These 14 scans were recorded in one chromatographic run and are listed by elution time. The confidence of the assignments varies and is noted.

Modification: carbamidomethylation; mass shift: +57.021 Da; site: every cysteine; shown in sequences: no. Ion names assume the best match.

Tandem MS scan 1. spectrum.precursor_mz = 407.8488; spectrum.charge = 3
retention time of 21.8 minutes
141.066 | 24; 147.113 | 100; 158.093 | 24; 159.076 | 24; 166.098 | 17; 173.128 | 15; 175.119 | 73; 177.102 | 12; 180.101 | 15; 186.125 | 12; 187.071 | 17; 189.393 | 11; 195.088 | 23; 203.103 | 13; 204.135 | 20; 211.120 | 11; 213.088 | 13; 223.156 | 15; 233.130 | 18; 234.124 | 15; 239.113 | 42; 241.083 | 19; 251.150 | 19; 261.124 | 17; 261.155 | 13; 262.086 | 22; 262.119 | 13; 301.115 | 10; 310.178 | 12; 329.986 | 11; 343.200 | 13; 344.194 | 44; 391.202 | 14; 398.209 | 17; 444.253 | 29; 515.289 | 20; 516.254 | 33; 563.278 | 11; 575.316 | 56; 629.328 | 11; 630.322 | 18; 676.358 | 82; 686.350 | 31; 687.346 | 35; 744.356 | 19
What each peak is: no assignments
Match: none found

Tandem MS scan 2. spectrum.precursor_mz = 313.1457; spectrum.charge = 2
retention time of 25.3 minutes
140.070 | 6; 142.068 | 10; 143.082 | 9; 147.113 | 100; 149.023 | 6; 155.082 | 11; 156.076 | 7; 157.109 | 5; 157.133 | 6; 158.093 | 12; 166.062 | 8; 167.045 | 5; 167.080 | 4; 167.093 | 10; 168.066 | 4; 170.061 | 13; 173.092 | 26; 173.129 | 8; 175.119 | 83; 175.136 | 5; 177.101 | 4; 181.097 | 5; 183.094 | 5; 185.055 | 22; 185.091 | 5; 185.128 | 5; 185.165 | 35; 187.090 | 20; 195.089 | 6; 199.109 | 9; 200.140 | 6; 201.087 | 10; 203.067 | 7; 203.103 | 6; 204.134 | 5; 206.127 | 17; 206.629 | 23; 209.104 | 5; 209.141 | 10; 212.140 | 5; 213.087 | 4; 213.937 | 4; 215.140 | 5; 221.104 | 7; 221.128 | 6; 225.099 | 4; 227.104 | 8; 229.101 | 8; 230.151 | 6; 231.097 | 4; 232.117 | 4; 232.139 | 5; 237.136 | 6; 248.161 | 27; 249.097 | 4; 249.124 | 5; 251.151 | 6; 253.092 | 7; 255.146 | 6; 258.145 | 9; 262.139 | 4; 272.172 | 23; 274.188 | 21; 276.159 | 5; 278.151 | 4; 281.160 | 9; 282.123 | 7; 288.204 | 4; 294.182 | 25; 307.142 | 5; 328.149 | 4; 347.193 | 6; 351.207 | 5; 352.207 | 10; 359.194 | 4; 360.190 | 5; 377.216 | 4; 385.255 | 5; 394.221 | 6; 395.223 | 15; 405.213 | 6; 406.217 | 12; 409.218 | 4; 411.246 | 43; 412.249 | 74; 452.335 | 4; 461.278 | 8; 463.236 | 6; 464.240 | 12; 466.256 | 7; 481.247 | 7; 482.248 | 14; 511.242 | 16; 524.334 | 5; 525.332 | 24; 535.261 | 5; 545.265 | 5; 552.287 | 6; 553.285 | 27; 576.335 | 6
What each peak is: no assignments
Match: unidentified

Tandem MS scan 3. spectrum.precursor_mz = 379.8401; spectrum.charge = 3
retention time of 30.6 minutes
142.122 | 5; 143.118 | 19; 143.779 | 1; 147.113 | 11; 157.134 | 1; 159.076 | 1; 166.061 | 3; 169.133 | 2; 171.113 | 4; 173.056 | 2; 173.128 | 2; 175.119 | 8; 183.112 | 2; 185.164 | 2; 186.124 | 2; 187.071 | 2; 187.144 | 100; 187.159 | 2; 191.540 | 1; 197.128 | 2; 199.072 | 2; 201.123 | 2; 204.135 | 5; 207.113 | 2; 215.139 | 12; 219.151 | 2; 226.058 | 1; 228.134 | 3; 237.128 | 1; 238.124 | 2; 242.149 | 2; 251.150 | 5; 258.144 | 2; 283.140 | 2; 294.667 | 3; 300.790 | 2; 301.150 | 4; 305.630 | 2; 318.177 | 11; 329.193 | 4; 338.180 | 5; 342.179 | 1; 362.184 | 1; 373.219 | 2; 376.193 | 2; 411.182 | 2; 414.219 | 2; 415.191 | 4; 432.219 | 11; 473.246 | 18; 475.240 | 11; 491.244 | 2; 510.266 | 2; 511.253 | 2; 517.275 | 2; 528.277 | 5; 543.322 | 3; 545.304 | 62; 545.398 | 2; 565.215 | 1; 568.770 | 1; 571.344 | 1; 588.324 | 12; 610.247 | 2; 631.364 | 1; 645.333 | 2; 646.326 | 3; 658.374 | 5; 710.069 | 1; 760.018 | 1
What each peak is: no assignments
Match: not identified

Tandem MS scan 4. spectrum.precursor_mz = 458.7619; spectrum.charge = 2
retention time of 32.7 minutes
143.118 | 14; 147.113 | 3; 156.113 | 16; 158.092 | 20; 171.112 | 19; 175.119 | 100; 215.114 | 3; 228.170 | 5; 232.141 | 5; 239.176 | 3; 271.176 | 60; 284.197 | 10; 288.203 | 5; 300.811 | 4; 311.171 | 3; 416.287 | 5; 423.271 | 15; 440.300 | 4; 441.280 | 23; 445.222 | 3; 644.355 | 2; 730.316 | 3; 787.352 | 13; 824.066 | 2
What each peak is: no assignments
Match: unassigned

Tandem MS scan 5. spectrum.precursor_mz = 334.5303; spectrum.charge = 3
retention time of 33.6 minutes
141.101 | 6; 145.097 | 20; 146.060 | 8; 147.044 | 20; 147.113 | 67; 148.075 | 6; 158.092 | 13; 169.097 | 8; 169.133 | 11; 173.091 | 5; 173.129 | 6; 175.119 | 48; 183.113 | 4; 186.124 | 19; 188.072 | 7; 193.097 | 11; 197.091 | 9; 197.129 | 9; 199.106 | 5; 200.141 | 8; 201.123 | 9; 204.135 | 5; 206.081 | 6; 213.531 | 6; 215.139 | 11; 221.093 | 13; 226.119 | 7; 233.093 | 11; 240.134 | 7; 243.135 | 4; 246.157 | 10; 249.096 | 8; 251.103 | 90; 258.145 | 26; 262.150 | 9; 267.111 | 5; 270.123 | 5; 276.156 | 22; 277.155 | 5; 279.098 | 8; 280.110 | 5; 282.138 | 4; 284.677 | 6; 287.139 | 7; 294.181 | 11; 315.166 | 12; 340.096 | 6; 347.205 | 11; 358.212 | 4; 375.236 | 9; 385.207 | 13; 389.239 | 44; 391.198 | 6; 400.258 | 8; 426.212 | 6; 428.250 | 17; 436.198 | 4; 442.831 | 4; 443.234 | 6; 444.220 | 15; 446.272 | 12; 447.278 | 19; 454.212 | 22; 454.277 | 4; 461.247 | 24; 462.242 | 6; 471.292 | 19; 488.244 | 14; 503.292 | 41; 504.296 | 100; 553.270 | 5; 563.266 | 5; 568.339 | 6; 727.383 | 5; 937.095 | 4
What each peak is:
y1 175.119
y4 461.247
b4 428.250
y4-NH3 444.220
y1-NH3 158.092
b3 315.166
y3 347.205
y2 246.157
b2 200.141
a4 400.258
y4-H2O 443.234
b2-NH3 183.113
Match: AKDIINTAR, high, 98%
Explained intensity: 17% | Bonds covered: 7 of 8 | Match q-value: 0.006 | Order not shown by the fragments: A1-K2

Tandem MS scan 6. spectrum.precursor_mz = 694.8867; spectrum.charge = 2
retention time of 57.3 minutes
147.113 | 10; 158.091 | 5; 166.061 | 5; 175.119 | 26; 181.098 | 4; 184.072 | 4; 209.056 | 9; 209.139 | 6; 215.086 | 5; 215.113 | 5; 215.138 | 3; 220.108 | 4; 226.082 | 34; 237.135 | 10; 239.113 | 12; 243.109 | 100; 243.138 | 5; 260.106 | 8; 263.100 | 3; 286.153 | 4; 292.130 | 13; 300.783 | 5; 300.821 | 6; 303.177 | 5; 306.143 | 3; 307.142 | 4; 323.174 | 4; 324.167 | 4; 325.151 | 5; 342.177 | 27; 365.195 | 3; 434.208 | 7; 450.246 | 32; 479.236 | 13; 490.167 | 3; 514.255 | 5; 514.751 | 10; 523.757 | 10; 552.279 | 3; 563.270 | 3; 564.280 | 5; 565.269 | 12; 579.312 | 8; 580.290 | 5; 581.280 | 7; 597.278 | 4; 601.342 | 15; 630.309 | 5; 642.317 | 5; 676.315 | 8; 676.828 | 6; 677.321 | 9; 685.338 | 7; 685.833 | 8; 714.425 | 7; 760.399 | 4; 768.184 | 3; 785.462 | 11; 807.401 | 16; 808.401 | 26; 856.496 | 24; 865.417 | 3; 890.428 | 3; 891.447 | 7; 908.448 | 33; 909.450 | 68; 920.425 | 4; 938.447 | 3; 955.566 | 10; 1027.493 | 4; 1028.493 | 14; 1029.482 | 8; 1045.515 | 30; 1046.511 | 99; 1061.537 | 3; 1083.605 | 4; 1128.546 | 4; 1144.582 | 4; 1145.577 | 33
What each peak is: no assignments
Match: unknown
Part of the spectrum fits: NQVHTLEDFQR, 2+, precursor 693.84. Ions: y1 175.119, b2 243.109, y2 303.177, b3 342.177, y3 450.246, b4 479.236, y4 565.269, y6 807.401, y7 908.448, y9 1144.582

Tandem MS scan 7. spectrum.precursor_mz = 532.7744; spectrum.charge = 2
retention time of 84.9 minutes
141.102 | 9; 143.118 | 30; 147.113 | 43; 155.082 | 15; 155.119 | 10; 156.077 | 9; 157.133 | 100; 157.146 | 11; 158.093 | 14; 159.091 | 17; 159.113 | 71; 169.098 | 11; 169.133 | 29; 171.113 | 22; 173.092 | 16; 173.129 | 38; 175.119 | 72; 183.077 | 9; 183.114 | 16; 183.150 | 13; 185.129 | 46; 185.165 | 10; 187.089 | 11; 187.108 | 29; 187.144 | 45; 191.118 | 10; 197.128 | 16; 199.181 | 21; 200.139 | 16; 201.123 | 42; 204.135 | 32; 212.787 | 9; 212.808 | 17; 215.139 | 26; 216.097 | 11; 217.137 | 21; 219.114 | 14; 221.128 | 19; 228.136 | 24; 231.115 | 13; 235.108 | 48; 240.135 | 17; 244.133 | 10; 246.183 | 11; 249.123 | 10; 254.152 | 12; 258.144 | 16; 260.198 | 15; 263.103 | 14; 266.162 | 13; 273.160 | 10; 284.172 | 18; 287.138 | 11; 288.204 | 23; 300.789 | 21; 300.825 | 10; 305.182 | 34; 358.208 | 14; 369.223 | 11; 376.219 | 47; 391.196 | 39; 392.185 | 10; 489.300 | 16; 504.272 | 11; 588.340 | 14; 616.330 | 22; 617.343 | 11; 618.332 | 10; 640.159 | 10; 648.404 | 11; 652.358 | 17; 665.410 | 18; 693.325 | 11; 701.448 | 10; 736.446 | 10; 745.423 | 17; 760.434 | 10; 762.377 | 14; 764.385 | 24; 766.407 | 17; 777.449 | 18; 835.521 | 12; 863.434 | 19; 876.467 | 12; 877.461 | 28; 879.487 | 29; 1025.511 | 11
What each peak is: no assignments
Match: unknown

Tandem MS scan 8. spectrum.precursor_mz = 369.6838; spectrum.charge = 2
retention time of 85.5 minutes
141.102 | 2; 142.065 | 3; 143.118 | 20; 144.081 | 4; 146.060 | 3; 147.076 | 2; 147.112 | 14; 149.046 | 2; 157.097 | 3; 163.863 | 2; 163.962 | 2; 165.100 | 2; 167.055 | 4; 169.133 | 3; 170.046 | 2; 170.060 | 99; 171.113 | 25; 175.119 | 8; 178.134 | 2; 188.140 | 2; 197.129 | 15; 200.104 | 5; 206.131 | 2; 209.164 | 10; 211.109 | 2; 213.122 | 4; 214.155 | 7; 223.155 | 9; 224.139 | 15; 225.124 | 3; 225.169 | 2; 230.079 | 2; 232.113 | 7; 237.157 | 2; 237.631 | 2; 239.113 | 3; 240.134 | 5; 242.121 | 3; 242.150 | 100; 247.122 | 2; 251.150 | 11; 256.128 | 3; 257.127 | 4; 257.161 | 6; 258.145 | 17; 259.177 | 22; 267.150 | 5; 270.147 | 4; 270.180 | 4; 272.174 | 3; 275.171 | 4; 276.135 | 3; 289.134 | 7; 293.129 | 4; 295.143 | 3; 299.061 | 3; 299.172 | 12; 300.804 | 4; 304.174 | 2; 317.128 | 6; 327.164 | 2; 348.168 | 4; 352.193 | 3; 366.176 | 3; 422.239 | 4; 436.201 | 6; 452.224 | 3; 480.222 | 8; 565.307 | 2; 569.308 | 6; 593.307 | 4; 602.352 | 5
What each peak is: no assignments
Match: no confident match

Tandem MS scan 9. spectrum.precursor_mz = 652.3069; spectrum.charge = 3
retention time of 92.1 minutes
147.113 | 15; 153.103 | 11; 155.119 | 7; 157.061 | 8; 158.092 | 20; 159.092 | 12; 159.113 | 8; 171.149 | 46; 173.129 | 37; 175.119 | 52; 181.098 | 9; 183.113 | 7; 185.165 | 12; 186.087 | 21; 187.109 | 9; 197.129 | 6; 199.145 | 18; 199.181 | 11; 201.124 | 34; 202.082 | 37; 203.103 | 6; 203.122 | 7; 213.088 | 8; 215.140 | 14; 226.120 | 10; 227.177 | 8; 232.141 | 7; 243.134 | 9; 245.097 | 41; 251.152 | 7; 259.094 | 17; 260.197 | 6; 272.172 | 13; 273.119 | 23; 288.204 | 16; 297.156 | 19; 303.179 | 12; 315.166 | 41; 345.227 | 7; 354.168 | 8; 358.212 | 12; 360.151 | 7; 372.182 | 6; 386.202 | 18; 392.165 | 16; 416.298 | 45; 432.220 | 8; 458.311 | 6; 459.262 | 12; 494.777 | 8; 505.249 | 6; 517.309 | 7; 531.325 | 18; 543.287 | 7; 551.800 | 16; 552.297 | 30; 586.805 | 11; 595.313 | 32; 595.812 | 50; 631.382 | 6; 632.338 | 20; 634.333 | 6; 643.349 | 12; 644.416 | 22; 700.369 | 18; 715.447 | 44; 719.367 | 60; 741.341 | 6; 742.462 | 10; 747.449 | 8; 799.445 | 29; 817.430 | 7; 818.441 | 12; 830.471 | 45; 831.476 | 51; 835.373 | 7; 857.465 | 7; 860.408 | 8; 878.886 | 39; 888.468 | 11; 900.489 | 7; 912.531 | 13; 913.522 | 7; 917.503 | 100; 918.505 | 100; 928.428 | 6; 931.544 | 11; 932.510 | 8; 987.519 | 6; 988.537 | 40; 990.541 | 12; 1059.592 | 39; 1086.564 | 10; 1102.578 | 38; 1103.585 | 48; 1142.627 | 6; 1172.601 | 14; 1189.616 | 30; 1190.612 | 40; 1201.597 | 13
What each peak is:
y1 175.119
y3 416.298
y1-NH3 158.092
y2 288.204
y6 818.441
y7 931.544
y8 2+ 494.777
y7-H2O 913.522
Match: CVCPDAYTGILCEKLR, very low, 30%
Probably mixed in: PM(ox)FIVNTNVPR, 2+, precursor 652.35. Ions: b2 245.097, y2 272.172, b3 392.165, b4 505.249, y6 700.369, y7 799.445, y8 912.531, y9 1059.592

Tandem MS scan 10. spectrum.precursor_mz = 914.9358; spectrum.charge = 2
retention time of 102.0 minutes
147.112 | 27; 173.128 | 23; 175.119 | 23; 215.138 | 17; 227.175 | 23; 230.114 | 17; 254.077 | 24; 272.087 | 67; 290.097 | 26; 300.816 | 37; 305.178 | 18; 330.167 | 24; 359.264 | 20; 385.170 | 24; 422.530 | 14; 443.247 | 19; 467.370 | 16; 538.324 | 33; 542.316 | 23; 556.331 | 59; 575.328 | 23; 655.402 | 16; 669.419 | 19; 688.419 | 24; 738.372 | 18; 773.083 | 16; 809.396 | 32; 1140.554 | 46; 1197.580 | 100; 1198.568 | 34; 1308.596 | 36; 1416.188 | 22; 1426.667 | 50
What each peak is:
y11 1197.580
b3-H2O 272.087
y13 1426.667
y10 1140.554
y12-NH3 1308.596
y7 809.396
y1 147.112
b3 290.097
b4-H2O 385.170
y6 738.372
IT internal 215.138
TQ internal 230.114
Match: DSSITQGPSFAYGELEK, fairly high, 90%
Explained intensity: 47% | Bonds covered: 7 of 16 | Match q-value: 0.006 | Order not shown by the fragments: D1-S3, T5-Q6, P8-F10, Y12-E16

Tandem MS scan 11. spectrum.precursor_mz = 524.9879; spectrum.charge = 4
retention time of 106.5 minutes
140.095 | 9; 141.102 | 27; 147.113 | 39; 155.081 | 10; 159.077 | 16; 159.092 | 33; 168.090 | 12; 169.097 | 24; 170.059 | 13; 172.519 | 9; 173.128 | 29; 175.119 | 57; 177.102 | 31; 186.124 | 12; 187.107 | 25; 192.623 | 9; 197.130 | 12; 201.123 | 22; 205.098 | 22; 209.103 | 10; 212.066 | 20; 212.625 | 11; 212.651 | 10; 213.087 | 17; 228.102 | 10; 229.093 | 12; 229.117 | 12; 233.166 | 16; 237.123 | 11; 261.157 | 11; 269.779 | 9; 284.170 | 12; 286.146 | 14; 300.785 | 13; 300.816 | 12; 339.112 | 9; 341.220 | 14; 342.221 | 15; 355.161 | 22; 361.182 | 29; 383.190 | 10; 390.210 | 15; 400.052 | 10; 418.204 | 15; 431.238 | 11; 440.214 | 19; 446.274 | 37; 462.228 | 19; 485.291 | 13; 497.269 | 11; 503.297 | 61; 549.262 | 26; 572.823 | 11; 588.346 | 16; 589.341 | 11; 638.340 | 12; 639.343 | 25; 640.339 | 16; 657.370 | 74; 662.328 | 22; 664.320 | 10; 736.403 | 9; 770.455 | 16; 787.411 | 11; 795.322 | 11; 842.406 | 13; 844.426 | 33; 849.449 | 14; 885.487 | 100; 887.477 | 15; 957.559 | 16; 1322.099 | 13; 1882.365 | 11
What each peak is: no assignments
Match: unknown

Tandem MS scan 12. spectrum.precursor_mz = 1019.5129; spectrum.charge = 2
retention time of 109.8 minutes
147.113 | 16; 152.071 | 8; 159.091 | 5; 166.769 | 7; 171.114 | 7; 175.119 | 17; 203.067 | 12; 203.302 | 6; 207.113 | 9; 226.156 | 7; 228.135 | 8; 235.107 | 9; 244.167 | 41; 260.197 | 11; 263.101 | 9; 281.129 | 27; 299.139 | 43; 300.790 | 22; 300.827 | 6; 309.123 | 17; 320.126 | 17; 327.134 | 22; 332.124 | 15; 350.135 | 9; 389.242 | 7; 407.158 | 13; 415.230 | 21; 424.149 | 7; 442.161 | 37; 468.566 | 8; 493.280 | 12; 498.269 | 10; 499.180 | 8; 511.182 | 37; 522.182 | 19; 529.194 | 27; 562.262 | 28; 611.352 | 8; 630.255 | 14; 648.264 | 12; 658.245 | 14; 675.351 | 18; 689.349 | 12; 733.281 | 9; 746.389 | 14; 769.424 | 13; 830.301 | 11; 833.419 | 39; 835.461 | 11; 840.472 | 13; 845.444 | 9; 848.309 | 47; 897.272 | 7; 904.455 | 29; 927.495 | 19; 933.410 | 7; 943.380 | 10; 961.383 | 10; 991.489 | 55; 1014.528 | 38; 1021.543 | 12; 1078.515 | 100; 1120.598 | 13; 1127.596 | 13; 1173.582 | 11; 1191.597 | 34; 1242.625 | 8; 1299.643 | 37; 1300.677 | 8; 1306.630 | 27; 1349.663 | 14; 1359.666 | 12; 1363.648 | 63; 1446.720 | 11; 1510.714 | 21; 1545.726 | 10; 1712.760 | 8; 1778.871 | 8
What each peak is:
b12 2+ 675.351
y1 147.113
b12 1349.663
b10 1120.598
b9 1021.543
y6 689.349
b8 835.461
y2 260.197
y3 389.242
immonium W 159.091
Match: RGPGPALWWVNDQGDEIK, medium, 70%

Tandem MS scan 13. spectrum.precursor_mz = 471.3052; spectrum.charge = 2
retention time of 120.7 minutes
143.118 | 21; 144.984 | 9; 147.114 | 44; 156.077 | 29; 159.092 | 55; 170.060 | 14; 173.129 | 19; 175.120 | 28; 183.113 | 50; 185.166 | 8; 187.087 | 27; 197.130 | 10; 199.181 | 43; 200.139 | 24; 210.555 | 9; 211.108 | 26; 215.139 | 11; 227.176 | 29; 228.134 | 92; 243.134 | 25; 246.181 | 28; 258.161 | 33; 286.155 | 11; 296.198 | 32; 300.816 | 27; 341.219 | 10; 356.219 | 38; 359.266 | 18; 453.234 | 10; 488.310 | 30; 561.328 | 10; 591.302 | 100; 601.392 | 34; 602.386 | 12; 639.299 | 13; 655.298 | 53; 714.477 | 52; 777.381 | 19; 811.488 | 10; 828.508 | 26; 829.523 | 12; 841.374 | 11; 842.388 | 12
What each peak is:
b2 228.134
y6 714.477
y1 147.114
ILE internal 356.219
y5 601.392
y4 488.310
y2 246.181
b2-NH3 211.108
a2 200.139
y3 359.266
y7-NH3 811.488
b3 341.219
Match: LNILEIVK, high, 98%
Explained intensity: 34% | Bonds covered: 6 of 7 | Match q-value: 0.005 | Order not shown by the fragments: L1-N2

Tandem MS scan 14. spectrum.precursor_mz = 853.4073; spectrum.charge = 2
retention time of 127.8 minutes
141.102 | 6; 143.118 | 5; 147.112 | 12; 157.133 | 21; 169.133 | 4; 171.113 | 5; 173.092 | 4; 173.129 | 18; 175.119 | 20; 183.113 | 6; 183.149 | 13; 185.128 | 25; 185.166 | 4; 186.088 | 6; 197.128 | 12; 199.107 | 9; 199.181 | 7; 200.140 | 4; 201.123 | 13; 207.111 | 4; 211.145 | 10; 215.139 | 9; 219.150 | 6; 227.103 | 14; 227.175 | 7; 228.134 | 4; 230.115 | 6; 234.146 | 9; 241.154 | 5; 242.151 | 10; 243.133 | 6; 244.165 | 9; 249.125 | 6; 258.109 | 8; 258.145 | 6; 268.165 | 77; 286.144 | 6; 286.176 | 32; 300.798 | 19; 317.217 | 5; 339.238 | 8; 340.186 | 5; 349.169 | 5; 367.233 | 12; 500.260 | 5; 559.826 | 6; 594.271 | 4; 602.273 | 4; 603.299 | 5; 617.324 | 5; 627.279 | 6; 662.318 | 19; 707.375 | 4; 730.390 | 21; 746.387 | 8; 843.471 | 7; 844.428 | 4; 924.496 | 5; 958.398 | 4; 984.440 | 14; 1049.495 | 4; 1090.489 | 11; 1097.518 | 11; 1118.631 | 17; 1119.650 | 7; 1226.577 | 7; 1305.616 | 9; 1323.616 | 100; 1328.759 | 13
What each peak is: no assignments
Match: unknown

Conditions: Sample origin: Rattus norvegicus. The sample: strain: Sprague-Dawley; material: liver; treatment: disulfiram; dose: 100 mg/kg body weight; medium: standard diet; time: 12 weeks. Proteins were cut into peptides with trypsin. The instrument was Q Exactive, and the fragmentation method was HCD.